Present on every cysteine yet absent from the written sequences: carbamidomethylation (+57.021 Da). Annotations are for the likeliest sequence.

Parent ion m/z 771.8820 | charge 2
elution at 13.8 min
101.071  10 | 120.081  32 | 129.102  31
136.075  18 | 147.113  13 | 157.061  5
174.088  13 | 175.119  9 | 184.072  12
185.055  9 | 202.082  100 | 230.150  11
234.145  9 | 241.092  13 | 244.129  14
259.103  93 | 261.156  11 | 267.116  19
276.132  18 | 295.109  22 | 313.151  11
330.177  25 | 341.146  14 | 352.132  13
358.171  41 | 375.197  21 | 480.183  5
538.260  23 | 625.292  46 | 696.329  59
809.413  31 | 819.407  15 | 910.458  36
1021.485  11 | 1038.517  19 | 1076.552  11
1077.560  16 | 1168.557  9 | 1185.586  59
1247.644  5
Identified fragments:
immonium Q	101.071
immonium F	120.081
y1-H2O	129.102
immonium Y	136.075
y1	147.113
a2	174.088
b2-H2O	184.072
b2-NH3	185.055
b2	202.082
b3-H2O	241.092
y2-NH3	244.129
b3	259.103
y2	261.156
int. FQ	276.132
a4	330.177
b4-NH3	341.146
b4	358.171
y3	375.197
y4	538.260
y5	625.292
y6	696.329
y7	809.413
y8	910.458
y9-NH3	1021.485
y9	1038.517
b11	1168.557
y10	1185.586
Top candidate: NSGVFQTIASYNNK (0.99)
Mods: none
Formula: C67H103N19O23
Precursor error: +1.3 ppm
Matched intensity: 84%
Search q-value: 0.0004
Protein: Calponin-homology (CH) domain-containing protein (DDB_G0267974, Q55FS4)
Protein's organism: Dictyostelium discoideum
Neutral mass: 1541.749 Da

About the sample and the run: The study's record names Dictyostelium discoideum and Salmonella enterica subsp. enterica serovar Typhimurium str. 14028S. Experimental condition: fraction: gel slice 3. Digest: trypsin. How were the spectra acquired? On Q Exactive, using HCD.